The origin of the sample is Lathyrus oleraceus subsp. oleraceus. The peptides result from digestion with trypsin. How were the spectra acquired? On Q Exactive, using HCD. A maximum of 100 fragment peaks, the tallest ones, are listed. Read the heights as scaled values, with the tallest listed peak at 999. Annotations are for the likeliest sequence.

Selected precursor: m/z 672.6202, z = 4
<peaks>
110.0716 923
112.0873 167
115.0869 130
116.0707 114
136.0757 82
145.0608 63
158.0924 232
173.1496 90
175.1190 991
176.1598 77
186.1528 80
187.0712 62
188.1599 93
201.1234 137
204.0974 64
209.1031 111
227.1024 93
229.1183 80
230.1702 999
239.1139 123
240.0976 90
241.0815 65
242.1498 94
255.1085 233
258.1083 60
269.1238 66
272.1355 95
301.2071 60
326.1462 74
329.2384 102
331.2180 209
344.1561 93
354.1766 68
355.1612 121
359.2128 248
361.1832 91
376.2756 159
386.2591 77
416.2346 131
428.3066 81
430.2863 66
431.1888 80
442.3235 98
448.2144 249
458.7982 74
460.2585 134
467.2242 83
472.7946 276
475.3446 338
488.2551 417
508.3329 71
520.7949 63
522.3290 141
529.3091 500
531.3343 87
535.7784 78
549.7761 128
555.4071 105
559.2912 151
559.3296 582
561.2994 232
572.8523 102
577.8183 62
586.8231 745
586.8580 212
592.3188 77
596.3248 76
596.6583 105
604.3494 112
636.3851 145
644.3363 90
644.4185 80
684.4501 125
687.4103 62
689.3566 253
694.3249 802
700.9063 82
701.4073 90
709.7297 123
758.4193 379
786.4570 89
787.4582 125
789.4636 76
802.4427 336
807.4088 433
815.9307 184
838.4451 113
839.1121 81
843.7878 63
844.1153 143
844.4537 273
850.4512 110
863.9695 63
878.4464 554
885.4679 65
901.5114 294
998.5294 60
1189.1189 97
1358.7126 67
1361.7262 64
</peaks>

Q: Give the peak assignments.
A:
m/z 112.0873: Imm-R-NH3
m/z 145.0608: internal-SG
m/z 158.0924: y1-NH3+
m/z 175.1190: y1+
m/z 187.0712: internal-GE
m/z 201.1234: internal-IS
m/z 229.1183: internal-EV
m/z 230.1702: cleaved tag
m/z 242.1498: internal-LQ
m/z 272.1355: internal-DR
m/z 331.2180: a1+
m/z 344.1561: y3-NH3+
m/z 359.2128: b1+
m/z 361.1832: y3+
m/z 431.1888: y4-NH3+
m/z 448.2144: y4+
m/z 460.2585: a2+
m/z 472.7946: b4++
m/z 488.2551: b2+
m/z 520.7949: y9-NH3++
m/z 522.3290: b5++
m/z 529.3091: y9++
m/z 559.3296: a3+
m/z 561.2994: y5+
m/z 577.8183: y10-H2O++
m/z 586.8231: y10++
m/z 596.3248: b11+++
m/z 596.6583: b11+++ 13C
m/z 636.3851: b7++
m/z 644.3363: y11++
m/z 689.3566: y6+
m/z 700.9063: b8++
m/z 701.4073: b8++ 13C
m/z 709.7297: b14+++
m/z 758.4193: b9++
m/z 802.4427: y7+
m/z 815.9307: b10++
m/z 885.4679: b11-NH3++
m/z 901.5114: y8+

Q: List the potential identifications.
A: (tmt)-EEVK(tmt)VEVEDDRVLQISGER
Probability correct: 0.99
Other contenders: nothing close

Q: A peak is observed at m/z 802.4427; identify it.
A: mz=802.4427; ion=y7+; description=the last 7 residues (LQISGER), charge 1+

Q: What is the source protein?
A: 18.1 kDa class I heat shock protein (HSP18.1, P19243, Pisum sativum), residues 74 to 92 (other genes whose proteins hold it: 3).